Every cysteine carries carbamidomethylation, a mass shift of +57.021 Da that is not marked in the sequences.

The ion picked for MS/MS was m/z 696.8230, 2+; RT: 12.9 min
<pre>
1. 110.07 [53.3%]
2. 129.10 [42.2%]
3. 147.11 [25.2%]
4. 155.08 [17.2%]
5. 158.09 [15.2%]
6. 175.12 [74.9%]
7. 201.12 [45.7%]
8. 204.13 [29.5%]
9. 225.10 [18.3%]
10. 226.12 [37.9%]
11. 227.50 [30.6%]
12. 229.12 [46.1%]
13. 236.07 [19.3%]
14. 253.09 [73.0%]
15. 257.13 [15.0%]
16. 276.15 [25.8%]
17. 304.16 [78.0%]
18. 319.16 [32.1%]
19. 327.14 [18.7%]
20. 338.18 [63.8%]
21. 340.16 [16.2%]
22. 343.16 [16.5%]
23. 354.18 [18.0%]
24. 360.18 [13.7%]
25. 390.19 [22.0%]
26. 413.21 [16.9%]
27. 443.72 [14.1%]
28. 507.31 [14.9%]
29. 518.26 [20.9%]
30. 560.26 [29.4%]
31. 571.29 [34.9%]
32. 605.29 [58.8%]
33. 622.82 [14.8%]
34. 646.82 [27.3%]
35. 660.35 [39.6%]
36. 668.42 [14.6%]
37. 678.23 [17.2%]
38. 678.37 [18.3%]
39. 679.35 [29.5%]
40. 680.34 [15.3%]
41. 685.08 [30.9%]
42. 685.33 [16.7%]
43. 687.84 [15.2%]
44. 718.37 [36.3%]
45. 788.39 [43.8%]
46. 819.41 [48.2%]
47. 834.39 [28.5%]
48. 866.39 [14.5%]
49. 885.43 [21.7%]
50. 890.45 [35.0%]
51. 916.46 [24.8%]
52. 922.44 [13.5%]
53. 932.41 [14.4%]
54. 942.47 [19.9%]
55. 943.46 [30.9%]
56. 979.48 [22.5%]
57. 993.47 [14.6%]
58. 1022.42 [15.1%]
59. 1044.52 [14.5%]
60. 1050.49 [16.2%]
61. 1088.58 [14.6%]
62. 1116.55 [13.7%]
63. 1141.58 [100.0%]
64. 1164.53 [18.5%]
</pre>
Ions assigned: 147.11 is y(1) +K, 204.13 is y(2) +G, 319.16 is y(3) +N[Deamidated], 390.19 is y(4) +A, 518.26 is y(6) +GA, 605.29 is y(7) +S, 718.37 is y(8) +L, 819.41 is y(9) +T, 890.45 is y(10) +A, 1050.49 is y(11) +C, 1164.53 is y(12) +N, 229.12 is b(2) +VE, 343.16 is b(3) +N, 932.41 is b(9), 129.10 is y(1)-H2O, 201.12 is a(2)
Hits:
  VENCATLSGAAN[Deamidated]GK, confident
Formula: C55H93N17O23S
Calculated mass: 1391.6351 Da
Mass error: -2.6 ppm
Share of listed intensity explained: 28%
Species: Bos taurus

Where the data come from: Species sampled: Bos taurus. Rumen epithelium ground in liquid nitrogen, lysed in urea buffer, reduced, alkylated, acetone precipitated, trypsin digested and C18 desalted. Label-free nanoLC-MS/MS on a C18 column with a Q Exactive HF, data-dependent top-40 HCD. The sample: strain: Holstein; material: rumen epithelium. Protease for the digest: trypsin. The peptide ions were fragmented by HCD; the mass spectrometer was Q Exactive HF.